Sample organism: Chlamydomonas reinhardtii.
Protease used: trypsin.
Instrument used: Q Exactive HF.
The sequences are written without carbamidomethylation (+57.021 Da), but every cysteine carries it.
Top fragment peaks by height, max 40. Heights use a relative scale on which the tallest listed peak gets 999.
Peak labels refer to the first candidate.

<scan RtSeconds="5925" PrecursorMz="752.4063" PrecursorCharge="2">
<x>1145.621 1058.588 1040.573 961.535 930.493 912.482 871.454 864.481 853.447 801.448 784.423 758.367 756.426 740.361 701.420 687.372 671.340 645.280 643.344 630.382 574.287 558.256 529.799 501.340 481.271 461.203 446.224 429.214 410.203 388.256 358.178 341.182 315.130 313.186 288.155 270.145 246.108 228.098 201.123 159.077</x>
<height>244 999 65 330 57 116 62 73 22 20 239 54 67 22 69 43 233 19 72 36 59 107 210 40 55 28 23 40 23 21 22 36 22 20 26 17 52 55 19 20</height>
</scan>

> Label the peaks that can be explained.
388.26 y3 +IQK; 501.34 y4 +L; 630.38 y5 +E; 701.42 y6 +A; 864.48 y7 +Y; 961.54 y8 +P; 481.27 y8++; 1058.59 y9 +P; 529.80 y9++; 1145.62 y10 +S; 159.08 b2 +SA; 246.11 b3 +S; 446.22 b5 +LS; 1040.57 y9-H2O; 228.10 b3-H2O; 341.18 b4-H2O; 201.12 SL internal; 270.15 SLS-H2O internal; 288.16 SLS internal; 358.18 PPY internal; 429.21 PPYA internal; 461.20 PYAE internal; 558.26 PPYAE internal; 574.29 PYAEL internal; 671.34 PPYAEL internal; 687.37 PYAELI internal

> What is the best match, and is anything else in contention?
SASLSPPYAELIQK
Posterior probability: 99%
Other contenders: nothing close

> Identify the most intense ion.
m/z 1058.588 represents y9, namely the last 9 residues (PPYAELIQK), charge 1+.

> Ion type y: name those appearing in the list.
y3, y4, y5, y6, y7, y8, y9 and y10.

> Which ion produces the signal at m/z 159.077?
m/z 159.077 is assigned as b2, that is, the first 2 residues (SA), charge 1+.